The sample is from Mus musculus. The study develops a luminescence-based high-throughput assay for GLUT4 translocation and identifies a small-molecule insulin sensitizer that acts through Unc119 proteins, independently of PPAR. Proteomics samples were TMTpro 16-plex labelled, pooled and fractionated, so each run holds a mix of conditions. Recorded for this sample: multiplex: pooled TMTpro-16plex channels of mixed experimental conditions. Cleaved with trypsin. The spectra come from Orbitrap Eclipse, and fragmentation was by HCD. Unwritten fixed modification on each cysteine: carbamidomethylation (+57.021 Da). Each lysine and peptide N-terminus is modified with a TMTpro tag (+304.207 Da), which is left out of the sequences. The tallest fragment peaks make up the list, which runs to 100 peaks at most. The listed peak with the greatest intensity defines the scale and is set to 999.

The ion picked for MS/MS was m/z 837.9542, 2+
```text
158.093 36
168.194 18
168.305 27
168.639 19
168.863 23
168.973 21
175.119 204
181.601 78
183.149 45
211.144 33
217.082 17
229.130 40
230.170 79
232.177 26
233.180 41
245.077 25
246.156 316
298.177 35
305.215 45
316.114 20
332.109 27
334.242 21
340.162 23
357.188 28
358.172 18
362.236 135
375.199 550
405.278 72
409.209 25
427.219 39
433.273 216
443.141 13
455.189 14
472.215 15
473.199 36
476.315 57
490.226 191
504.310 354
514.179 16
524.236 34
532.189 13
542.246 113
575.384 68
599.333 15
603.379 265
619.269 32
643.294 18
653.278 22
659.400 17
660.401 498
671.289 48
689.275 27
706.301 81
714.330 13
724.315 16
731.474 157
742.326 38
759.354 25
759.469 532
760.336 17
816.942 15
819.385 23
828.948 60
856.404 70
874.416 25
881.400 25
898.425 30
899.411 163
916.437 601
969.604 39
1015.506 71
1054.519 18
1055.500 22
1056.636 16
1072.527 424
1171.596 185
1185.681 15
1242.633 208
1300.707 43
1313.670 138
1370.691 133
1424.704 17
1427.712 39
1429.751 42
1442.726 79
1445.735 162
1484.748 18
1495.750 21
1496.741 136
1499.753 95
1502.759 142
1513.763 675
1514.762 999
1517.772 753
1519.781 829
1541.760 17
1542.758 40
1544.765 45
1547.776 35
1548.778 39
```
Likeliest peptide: GAAVGVPLSEDEAR, 0.99
Modifications: only the fixed ones | Calculated monoisotopic mass: 1673.8909 Da | Error: +1.8 ppm | Bonds covered: 13 of 13 | Protein match: Bifunctional purine biosynthesis protein ATIC (Atic, Q9CWJ9) | Residues: 272-285 | Taxon: Mus musculus | Specificity: one end was not made by the enzyme
Ions assigned: y1-NH3 at 158.093 | y1 at 175.119 | int PL-CO at 183.149 | int PL at 211.144 | int SE at 217.082 | y2-NH3 at 229.130 | int ED at 245.077 | y2 at 246.156 | int PLS at 298.177 | whole tag at 305.215 | int DEA at 316.114 | int SED at 332.109 | a1 at 334.242 | y3-H2O at 357.188 | y3-NH3 at 358.172 | b1 at 362.236 | y3 at 375.199 | a2 at 405.278 | int PLSE at 427.219 | b2 at 433.273 | y4-H2O at 472.215 | y4-NH3 at 473.199 | a3 at 476.315 | y4 at 490.226 | b3 at 504.310 | int PLSED at 542.246 | a4 at 575.384 | b4 at 603.379 | y5 at 619.269 | b5 at 660.401 | int PLSEDE at 671.289 | y6-NH3 at 689.275 | y6 at 706.301 | a6 at 731.474 | b6 at 759.469 | y7 at 819.385 | p-H2O^2+ at 828.948 | y8-H2O at 898.425 | y8-NH3 at 899.411 | y8 at 916.437 | b8 at 969.604 | y9 at 1015.506 | y10-H2O at 1054.519 | y10-NH3 at 1055.500 | b9 at 1056.636 | y10 at 1072.527 | y11 at 1171.596 | b10 at 1185.681 | y12 at 1242.633 | b11 at 1300.707 | y13 at 1313.670 | b12 at 1429.751